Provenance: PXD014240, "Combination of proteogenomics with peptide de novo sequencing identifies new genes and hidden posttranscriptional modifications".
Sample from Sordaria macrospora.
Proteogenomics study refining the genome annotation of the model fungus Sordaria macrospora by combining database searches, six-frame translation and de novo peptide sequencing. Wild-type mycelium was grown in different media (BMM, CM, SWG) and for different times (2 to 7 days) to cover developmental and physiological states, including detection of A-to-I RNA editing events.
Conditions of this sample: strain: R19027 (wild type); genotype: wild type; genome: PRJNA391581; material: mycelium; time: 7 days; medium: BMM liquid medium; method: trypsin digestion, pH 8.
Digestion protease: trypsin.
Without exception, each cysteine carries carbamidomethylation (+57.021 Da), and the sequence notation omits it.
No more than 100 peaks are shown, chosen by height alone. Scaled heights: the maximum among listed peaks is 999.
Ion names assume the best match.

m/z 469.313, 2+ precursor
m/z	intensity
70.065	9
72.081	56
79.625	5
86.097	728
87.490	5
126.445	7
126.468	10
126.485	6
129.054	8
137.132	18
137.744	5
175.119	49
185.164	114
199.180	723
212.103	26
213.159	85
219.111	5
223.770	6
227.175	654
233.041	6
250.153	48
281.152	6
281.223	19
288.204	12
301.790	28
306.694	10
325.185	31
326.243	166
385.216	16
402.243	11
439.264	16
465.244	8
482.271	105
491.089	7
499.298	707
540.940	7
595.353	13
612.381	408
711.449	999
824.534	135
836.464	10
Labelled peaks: y1 = 175.119 | y2 = 288.204 | y3 = 402.243 | y4 = 499.298 | y4++ = 250.153 | y5 = 612.381 | y5++ = 306.694 | y6 = 711.449 | y7 = 824.534 | b2 = 227.175 | b3 = 326.243 | y3-NH3 = 385.216 | y4-NH3 = 482.271 | y5-NH3 = 595.353 | a2 = 199.180 | int LV-CO = 185.164 | int PN = 212.103 | int LV = 213.159 | int LPN = 325.185 | P immonium = 70.065 | V immonium = 72.081 | L/I immonium = 86.097
Plausible peptides:
#1 ILVLPNLR (prob. 0.99)
Modified residues: none
Chemical formula: C44H80N12O10
Bonds covered: 7 of 7
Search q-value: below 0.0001
Protein: TBP-associated factor 6 (SMACR_05148, A0A8S8ZQZ1)
Organism: Sordaria macrospora
Neutral mass: 936.611 Da